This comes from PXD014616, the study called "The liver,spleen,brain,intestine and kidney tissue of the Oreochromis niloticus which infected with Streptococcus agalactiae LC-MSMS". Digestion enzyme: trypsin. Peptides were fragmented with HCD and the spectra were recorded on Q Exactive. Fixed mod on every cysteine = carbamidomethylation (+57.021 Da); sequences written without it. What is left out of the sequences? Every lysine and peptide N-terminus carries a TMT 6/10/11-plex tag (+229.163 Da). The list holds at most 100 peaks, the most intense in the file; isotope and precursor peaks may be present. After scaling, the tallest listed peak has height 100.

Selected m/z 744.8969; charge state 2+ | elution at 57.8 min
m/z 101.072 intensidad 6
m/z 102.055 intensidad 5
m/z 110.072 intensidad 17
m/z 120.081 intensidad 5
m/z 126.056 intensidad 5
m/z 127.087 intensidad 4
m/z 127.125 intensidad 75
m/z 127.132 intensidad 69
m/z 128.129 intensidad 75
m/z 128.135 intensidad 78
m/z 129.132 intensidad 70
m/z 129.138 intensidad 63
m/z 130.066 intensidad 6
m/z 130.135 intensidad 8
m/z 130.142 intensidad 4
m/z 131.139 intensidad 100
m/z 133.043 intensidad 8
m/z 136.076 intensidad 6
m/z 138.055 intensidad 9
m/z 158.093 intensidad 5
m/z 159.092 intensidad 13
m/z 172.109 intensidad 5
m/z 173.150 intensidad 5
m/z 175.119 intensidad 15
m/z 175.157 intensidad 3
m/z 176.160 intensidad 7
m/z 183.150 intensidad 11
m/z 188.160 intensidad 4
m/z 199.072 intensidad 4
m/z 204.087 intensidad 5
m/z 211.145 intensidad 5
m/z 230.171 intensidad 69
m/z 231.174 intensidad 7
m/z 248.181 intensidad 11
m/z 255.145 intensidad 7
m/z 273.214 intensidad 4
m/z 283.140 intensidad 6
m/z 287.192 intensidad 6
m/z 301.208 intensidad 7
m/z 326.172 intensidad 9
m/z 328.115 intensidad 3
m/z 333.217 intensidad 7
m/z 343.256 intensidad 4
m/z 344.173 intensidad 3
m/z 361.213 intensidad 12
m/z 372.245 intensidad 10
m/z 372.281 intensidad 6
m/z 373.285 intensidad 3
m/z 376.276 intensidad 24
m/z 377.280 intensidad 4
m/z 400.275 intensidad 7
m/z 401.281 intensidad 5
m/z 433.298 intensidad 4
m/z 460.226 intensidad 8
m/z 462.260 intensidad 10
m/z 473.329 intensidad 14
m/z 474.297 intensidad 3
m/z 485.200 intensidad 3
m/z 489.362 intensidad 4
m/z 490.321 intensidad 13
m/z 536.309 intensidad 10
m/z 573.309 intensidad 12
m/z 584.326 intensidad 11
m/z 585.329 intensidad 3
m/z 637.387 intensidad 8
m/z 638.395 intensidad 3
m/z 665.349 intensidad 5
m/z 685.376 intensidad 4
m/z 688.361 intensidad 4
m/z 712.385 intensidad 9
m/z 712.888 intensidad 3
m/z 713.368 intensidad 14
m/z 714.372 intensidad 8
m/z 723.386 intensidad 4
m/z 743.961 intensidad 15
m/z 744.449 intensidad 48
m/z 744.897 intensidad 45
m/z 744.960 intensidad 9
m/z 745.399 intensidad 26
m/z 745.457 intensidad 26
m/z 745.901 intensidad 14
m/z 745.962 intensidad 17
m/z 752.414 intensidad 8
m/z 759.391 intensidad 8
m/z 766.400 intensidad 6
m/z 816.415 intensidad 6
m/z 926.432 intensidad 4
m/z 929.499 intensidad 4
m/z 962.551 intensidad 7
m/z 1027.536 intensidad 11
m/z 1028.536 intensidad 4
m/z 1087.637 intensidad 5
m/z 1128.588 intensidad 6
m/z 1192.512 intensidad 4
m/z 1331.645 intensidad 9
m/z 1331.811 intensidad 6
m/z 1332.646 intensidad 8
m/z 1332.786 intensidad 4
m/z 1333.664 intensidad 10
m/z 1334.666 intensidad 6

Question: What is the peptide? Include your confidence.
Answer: MTPEQLQAWR
Confidence in the match: 0.99
Could also be: none found

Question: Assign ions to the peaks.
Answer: 101.072 = imm. Q | 102.055 = imm. E | 127.125 = reporter ion | 127.132 = reporter ion | 128.129 = reporter ion | 128.135 = reporter ion | 129.132 = reporter ion | 129.138 = reporter ion | 130.135 = reporter ion | 130.142 = reporter ion | 131.139 = reporter ion | 158.093 = y1-NH3 | 159.092 = imm. W | 175.119 = y1 | 230.171 = cleaved tag | 231.174 = cleaved tag M+1 | 333.217 = a1 | 344.173 = y2-NH3 | 361.213 = b1 | 462.260 = b2 | 688.361 = b4 | 744.897 = precursor++ | 745.399 = precursor++ M+1 | 745.901 = precursor++ M+2 | 816.415 = b5 | 929.499 = b6 | 1027.536 = y8 | 1028.536 = y8 M+1 | 1128.588 = b8

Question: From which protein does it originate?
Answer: Splicing factor 3B subunit 1 (SF3B1, I3K862), residues 385 to 394.

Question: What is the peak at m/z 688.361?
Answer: It is b4 at m/z 688.361: the first 4 residues (MTPE), charge 1+.

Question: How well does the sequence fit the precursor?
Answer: The error is +2.3 ppm, given a calculated m/z of 744.8952.

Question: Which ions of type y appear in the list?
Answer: y1 and y8.